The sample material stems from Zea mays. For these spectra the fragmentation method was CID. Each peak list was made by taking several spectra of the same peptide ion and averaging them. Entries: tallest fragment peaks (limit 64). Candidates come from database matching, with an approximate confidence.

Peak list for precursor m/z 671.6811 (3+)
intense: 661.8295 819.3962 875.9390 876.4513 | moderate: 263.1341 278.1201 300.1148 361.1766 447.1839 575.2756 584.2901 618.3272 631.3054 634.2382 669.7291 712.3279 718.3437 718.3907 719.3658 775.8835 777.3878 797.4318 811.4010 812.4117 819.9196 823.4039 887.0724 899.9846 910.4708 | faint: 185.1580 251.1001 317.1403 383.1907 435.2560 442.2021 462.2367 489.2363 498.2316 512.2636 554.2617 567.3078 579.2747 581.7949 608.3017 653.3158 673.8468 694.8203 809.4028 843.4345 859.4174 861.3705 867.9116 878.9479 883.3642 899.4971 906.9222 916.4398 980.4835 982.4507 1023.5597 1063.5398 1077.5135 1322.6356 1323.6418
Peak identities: 661.8295 -> y12++, 875.9390 -> y16++, 819.3962 -> y15++, 876.4513 -> y16++ iso1, 712.3279 -> y6, 775.8835 -> y14++, 263.1341 -> b2, 811.4010 -> y7, 300.1148 -> int(PSD), 910.4708 -> y8, 361.1766 -> y3, 718.3907 -> y13++, 575.2756 -> y5, 584.2901 -> y16+++, 1323.6418 -> y12 iso1, 916.4398 -> y17-H2O++, 1023.5597 -> y9, 1322.6356 -> y12, 512.2636 -> y9++, 653.3158 -> y12-NH3++
ID: YVLSDLPSDIVVHVDDAR, 99%
Modifications: none | Monoisotopic mass: 2012.0215 Da | Share of listed intensity explained: 54% | Cleavages seen: 11 of 17 | Order taken from the database: Y1-V2, P7-D9, V14-D15, D16-R18